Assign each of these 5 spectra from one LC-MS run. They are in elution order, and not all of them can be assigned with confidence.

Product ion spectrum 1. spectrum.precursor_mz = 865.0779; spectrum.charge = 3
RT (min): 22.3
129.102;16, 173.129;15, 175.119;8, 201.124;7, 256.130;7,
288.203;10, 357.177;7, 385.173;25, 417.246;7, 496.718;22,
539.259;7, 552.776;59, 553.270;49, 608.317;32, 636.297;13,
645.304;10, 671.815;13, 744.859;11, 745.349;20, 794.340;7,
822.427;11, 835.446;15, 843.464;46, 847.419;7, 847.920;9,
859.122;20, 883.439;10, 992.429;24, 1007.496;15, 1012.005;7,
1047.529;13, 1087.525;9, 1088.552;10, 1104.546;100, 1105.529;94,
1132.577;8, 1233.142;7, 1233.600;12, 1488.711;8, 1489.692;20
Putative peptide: unidentified

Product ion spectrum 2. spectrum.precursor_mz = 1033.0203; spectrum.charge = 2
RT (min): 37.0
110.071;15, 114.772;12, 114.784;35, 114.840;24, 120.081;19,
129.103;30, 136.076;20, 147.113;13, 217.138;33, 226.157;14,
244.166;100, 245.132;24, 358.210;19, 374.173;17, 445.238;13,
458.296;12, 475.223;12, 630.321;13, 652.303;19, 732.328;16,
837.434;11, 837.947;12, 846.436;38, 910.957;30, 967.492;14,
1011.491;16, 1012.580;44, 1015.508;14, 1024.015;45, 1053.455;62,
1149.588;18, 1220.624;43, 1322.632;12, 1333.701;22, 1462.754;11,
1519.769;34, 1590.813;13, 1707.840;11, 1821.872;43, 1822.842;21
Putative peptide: MLETAGEIADGVLINASNPK and a sodium ion in place of a proton (+21.982 Da), position not fixed by the fragments
Match probability: 90%
Labelled peaks:
110.071;15 "n/a", 114.772;12 "n/a", 114.784;35 "n/a", 114.840;24 "n/a", 120.081;19 "n/a",
129.103;30 "y1-18", 136.076;20 "n/a", 147.113;13 "y1", 217.138;33 "a2", 226.157;14 "y2-18",
244.166;100 "y2", 245.132;24 "b2", 358.210;19 "y3", 374.173;17 "b3", 445.238;13 "y4",
458.296;12 "n/a", 475.223;12 "b4", 630.321;13 "y6", 652.303;19 "n/a", 732.328;16 "b7",
837.434;11 "y17-18(2+)", 837.947;12 "n/a", 846.436;38 "y17(2+)", 910.957;30 "y18(2+)", 967.492;14 "y19(2+)",
1011.491;16 "n/a", 1012.580;44 "y10", 1015.508;14 "n/a", 1024.015;45 "p-18(2+)", 1053.455;62 "b10",
1149.588;18 "y11", 1220.624;43 "y12", 1322.632;12 "b13", 1333.701;22 "y13", 1462.754;11 "y14",
1519.769;34 "y15", 1590.813;13 "y16", 1707.840;11 "b17", 1821.872;43 "b18", 1822.842;21 "n/a"

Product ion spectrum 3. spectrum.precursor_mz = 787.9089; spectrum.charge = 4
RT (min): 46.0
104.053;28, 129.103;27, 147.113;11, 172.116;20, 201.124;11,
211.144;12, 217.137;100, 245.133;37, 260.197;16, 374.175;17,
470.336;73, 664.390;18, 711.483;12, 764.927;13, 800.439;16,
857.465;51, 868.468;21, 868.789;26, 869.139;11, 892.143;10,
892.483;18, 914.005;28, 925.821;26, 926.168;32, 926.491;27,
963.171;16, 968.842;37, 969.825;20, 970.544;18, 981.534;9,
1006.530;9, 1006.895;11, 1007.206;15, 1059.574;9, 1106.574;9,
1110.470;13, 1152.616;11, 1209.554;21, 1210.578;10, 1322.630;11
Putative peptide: MLETAGEIADGVLINASNPKDFEAAVPLIK plus a sodium ion in place of a proton (+21.982 Da), site not determined
Match probability: 90%
Labelled peaks:
104.053;28 "Imm-M", 129.103;27 "y1-18", 147.113;11 "y1", 172.116;20 "n/a", 201.124;11 "n/a",
211.144;12 "internal-PL", 217.137;100 "a2", 245.133;37 "b2", 260.197;16 "y2", 374.175;17 "b3",
470.336;73 "y4", 664.390;18 "y12(2+)", 711.483;12 "y7", 764.927;13 "y14(2+)", 800.439;16 "y15(2+)",
857.465;51 "y16(2+)", 868.468;21 "y25(3+)", 868.789;26 "n/a", 869.139;11 "n/a", 892.143;10 "y26(3+)",
892.483;18 "y26(3+) 13C", 914.005;28 "y17(2+)", 925.821;26 "y27(3+)", 926.168;32 "n/a", 926.491;27 "n/a",
963.171;16 "n/a", 968.842;37 "y28(3+)", 969.825;20 "n/a", 970.544;18 "y18(2+)", 981.534;9 "n/a",
1006.530;9 "y29(3+)", 1006.895;11 "n/a", 1007.206;15 "n/a", 1059.574;9 "n/a", 1106.574;9 "n/a",
1110.470;13 "b11", 1152.616;11 "y22(2+)", 1209.554;21 "b12", 1210.578;10 "b23-18(2+)", 1322.630;11 "b13"

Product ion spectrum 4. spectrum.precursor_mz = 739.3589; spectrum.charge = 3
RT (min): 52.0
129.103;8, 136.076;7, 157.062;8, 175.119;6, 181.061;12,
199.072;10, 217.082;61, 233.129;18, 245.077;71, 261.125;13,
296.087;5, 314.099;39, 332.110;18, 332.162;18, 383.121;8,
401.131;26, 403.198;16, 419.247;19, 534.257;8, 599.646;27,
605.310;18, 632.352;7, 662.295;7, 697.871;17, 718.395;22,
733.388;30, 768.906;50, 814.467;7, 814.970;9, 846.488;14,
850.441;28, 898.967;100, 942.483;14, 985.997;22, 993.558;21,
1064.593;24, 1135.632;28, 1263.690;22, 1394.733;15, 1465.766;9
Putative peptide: DESSPYAAMQAAFKIADLMR with an M+1 precursor
Match probability: 99%
Formula: C96H151N25O31S2; Residues whose order the peaks leave open: D1-E2, A16-D17, L18-M19
Labelled peaks:
129.103;8 "n/a", 136.076;7 "Imm-Y", 157.062;8 "n/a", 175.119;6 "y1", 181.061;12 "n/a",
199.072;10 "n/a", 217.082;61 "a2", 233.129;18 "internal-PY-28", 245.077;71 "b2", 261.125;13 "internal-PY",
296.087;5 "n/a", 314.099;39 "b3-18", 332.110;18 "b3", 332.162;18 "internal-PYA", 383.121;8 "n/a",
401.131;26 "b4-18", 403.198;16 "internal-PYAA", 419.247;19 "y3", 534.257;8 "n/a", 599.646;27 "n/a",
605.310;18 "y5", 632.352;7 "y11(2+)", 662.295;7 "internal-PYAAMQ", 697.871;17 "y12(2+)", 718.395;22 "y6",
733.388;30 "y13(2+)", 768.906;50 "y14(2+)", 814.467;7 "n/a", 814.970;9 "n/a", 846.488;14 "y7",
850.441;28 "y15(2+)", 898.967;100 "y16(2+)", 942.483;14 "y17(2+)", 985.997;22 "y18(2+)", 993.558;21 "y8",
1064.593;24 "y9", 1135.632;28 "y10", 1263.690;22 "y11", 1394.733;15 "y12", 1465.766;9 "y13"

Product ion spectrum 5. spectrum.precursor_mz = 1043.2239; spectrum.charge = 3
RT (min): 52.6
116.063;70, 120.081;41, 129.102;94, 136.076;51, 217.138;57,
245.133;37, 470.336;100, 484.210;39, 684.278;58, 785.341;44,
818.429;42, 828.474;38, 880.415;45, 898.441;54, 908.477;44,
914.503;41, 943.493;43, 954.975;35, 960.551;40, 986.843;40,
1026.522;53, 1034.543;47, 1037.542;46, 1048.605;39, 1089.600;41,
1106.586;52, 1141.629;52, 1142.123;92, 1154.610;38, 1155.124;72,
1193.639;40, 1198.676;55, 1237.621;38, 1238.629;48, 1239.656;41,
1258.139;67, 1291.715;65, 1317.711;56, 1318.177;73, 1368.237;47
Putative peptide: MLETAGEIADGVLINASNPKDFEAAVPLIK with an M+1 precursor
Match probability: 30%
Not ruled out: MLETAGEIADGVLIN[Deamidated]ASNPKDFEAAVPLIK - 15%; MLETAGEIADGVLINASN[Deamidated]PKDFEAAVPLIK - 10%; something unlisted - 45%
Labelled peaks (top candidate):
116.063;70 "n/a", 120.081;41 "Imm-F", 129.102;94 "y1-18", 136.076;51 "n/a", 217.138;57 "a2",
245.133;37 "b2", 470.336;100 "y4", 484.210;39 "n/a", 684.278;58 "n/a", 785.341;44 "n/a",
818.429;42 "n/a", 828.474;38 "n/a", 880.415;45 "n/a", 898.441;54 "b9-18", 908.477;44 "n/a",
914.503;41 "n/a", 943.493;43 "n/a", 954.975;35 "n/a", 960.551;40 "n/a", 986.843;40 "n/a",
1026.522;53 "n/a", 1034.543;47 "n/a", 1037.542;46 "n/a", 1048.605;39 "y20(2+)", 1089.600;41 "n/a",
1106.586;52 "n/a", 1141.629;52 "y22(2+)", 1142.123;92 "y22(2+) 13C", 1154.610;38 "n/a", 1155.124;72 "n/a",
1193.639;40 "n/a", 1198.676;55 "n/a", 1237.621;38 "n/a", 1238.629;48 "n/a", 1239.656;41 "n/a",
1258.139;67 "n/a", 1291.715;65 "n/a", 1317.711;56 "y26-18(2+)", 1318.177;73 "y26-17(2+)", 1368.237;47 "y27-18(2+)"

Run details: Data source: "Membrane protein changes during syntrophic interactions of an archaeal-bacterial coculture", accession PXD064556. Organisms in this study: Nitratidesulfovibrio vulgaris str. Hildenborough and Methanococcus maripaludis S2. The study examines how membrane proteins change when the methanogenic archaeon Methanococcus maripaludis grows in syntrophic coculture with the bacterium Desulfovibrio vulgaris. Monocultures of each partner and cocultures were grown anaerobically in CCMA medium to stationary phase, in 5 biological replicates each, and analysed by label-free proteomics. Proteolytic enzyme: trypsin. Fragment spectra were generated by HCD and measured on Orbitrap Exploris 480.